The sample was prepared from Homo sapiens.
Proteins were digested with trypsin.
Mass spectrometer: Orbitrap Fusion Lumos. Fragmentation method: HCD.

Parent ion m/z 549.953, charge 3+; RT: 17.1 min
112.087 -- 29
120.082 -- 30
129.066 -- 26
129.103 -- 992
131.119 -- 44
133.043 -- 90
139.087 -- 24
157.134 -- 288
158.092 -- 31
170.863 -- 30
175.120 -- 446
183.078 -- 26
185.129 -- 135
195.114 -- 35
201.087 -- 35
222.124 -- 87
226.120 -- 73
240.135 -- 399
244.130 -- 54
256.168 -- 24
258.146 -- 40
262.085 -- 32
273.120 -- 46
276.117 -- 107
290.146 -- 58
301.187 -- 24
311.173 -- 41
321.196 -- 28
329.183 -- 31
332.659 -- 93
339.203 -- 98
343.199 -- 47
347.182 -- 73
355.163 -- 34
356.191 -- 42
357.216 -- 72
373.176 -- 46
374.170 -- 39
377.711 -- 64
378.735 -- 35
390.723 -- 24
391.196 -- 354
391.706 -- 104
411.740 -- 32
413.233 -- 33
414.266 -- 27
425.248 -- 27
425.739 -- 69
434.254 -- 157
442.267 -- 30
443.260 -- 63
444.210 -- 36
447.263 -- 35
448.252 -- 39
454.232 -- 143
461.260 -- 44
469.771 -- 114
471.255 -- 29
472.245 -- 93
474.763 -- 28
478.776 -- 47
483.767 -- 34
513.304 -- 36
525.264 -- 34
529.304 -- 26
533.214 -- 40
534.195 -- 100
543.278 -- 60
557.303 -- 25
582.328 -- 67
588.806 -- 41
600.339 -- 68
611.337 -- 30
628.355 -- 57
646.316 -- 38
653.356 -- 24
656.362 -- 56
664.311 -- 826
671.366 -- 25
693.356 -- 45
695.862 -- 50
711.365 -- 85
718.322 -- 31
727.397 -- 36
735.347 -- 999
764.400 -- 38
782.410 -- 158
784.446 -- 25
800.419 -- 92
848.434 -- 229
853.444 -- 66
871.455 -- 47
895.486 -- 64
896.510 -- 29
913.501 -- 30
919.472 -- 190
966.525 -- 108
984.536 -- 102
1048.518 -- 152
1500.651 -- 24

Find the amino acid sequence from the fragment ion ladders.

At charge 3+, a precursor m/z of 549.953 gives a neutral mass of 1646.837 Da.

y ions: C-terminus first, starting mass water plus a proton (19.018):
y1 175.120: +156.102 = R
y2 290.146: +115.026 = D
y3 391.196: +101.050 = T
y5 664.311: +273.115 = tentatively C(+57.02) + L/I, or S + W, order unknown
y6 735.347: +71.036 = A
y7 848.434: +113.087 = L/I
y8 919.472: +71.038 = A
y9 1048.518: +129.046 = E
Remaining mass between the last y ion and MH+: 599.33 = residues left unassigned

b ions read from the N-terminal end; the starting point is a proton (1.007):
b2 258.146: +257.139 = tentatively E + K, or R + T, order unknown
b3 357.216: +99.070 = V
b4 472.245: +115.029 = D
b5 600.339: +128.094 = K
b7 800.419: +200.080 = tentatively A + E, order unknown
b8 913.501: +113.082 = L/I
b9 984.536: +71.035 = A

Partial sequence: <gap 257.139>VDKEALA<gap 273.115>TDR. Mass does not tell L from I, so L stands for either.

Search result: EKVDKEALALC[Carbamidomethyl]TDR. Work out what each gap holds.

Gap 257.139 -> EK (257.138)
Gap 273.115 -> LC[Carbamidomethyl] (273.115)
Calculated mass 1646.830 Da; observed 1646.837 Da.

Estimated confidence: 99%
Explained peaks:
- 175.12: y(1)
- 290.15: y(2)
- 391.20: y(3)
- 276.12: y(4)(2+)
- 664.31: y(5)
- 332.66: y(5)(2+)
- 735.35: y(6)
- 848.43: y(7)
- 919.47: y(8)
- 1048.52: y(9)
- 588.81: y(10)(2+)
- 646.32: y(11)(2+)
- 695.86: y(12)(2+)
- 258.15: b(2)
- 357.22: b(3)
- 472.25: b(4)
- 600.34: b(5)
- 800.42: b(7)
- 913.50: b(8)
- 984.54: b(9)
- 158.09: y(1)-17
- 273.12: y(2)-17
- 374.17: y(3)-17
- 533.21: y(4)-18
- 534.20: y(4)-17
- 718.32: y(6)-17
- 240.14: b(2)-18
- 339.20: b(3)-18
- 454.23: b(4)-18
- 582.33: b(5)-18
- 711.37: b(6)-18
- 356.19: b(6)-18(2+)
- 782.41: b(7)-18
- 391.71: b(7)-18(2+)
- 895.49: b(8)-18
- 448.25: b(8)-18(2+)
- 966.53: b(9)-18
- 483.77: b(9)-18(2+)
- 157.13: int. AL-28
- 183.08: int. EA-18
- 185.13: int. AL
- 201.09: int. EA
- 244.13: int. DK
- 256.17: int. ALA
- 262.09: int. C[Carbamidomethyl]T
- 311.17: int. KEA-18
- 329.18: int. KEA
- 343.20: int. KVD
- 355.16: int. DKE-18
- 373.18: int. DKE
- 442.27: int. KEAL
- 444.21: int. DKEA
- 112.09: imm. R-17
- 133.04: imm. C(cam)